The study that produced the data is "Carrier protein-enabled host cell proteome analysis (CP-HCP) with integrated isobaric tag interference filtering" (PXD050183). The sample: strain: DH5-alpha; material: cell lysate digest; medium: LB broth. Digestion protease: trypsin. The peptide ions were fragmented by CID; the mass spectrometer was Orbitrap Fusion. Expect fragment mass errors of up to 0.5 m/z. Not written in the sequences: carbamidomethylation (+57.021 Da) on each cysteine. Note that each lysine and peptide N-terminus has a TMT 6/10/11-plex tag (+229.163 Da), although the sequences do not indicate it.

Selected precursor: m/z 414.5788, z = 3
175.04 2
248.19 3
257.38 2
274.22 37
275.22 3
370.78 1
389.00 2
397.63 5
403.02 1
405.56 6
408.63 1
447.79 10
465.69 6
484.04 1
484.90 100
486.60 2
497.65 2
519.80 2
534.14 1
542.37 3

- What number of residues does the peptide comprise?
  Its length is 8 residues.

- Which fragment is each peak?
  y2 +VR (274.22); b6²⁺ (484.90)

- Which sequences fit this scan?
    QRPELDVR | very strong, 98%

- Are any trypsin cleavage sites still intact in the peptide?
  It has none.